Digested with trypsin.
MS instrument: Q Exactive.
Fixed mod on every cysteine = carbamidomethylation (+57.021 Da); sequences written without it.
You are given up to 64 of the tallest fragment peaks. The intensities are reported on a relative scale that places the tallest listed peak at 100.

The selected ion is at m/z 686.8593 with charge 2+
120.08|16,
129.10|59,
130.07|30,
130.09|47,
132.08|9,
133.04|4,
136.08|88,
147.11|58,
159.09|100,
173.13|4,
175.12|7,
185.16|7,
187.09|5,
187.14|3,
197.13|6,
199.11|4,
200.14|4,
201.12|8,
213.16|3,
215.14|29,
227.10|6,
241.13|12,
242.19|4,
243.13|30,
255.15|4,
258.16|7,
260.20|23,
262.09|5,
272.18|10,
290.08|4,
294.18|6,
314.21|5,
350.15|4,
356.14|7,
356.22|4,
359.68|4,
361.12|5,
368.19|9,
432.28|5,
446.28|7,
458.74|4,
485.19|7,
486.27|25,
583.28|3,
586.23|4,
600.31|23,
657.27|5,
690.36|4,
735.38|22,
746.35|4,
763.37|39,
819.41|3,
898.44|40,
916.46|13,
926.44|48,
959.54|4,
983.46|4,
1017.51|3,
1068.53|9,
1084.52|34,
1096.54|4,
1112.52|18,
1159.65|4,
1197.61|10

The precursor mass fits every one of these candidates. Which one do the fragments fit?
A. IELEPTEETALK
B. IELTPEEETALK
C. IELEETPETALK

B.

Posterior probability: 90%
Peak identities: y1-18 129.10; y1 147.11; y1-17 130.09; b2 243.13; a2 215.14; y2 260.20; y8 916.46; PEEE internal 485.19; PEE internal 356.14; y3-17 314.21; PEEETA internal 657.27; y4 432.28; y2-18 242.19; y8^2 458.74; b3 356.22; y6 690.36; y7 819.41; y9 1017.51
Likely co-fragmented peptide: TRIDNYYWLK/2 at m/z 686.36, with b2 258.16; y3 446.28; b4 486.27; b5 600.31; b6 763.37; b7 926.44; b8 1112.52